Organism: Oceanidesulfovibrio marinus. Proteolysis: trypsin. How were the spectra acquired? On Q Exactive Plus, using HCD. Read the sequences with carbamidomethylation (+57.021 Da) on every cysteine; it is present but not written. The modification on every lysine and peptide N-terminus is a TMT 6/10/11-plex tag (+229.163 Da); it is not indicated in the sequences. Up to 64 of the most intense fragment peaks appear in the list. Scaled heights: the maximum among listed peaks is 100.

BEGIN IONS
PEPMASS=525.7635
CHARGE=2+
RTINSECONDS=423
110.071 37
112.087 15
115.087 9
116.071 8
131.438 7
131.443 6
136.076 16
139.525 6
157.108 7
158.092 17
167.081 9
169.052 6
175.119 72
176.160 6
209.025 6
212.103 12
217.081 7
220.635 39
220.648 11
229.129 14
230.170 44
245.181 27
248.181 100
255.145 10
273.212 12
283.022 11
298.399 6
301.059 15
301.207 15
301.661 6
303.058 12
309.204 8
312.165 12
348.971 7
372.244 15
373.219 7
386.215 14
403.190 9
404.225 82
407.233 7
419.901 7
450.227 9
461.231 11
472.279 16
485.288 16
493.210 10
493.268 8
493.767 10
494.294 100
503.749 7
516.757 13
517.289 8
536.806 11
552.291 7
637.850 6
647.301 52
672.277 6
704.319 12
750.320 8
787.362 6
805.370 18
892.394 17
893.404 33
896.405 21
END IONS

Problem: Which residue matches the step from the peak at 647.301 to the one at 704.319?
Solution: The spacing comes out at 57.018. That corresponds to glycine (G), residue mass 57.021.

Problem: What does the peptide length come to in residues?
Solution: It contains 8 residues.

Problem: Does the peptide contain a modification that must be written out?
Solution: Modifications to report: none.

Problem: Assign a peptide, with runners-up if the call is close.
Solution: AACDGTAR
How sure: 99%

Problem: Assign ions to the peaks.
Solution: 112.087 -> immonium R-NH3, 157.108 -> y1-H2O, 158.092 -> y1-NH3, 175.119 -> y1, 229.129 -> y2-NH3, 230.170 -> intact tag, 273.212 -> a1, 301.207 -> b1, 372.244 -> b2, 386.215 -> y4-H2O, 404.225 -> y4, 516.757 -> p-H2O++, 647.301 -> b4, 704.319 -> b5, 750.320 -> y7, 787.362 -> b6-H2O, 805.370 -> b6

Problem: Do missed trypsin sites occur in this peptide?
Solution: No, none.

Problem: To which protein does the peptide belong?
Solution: ATP synthase subunit c (atpE, A0A6P1ZK63), residues 34 to 41.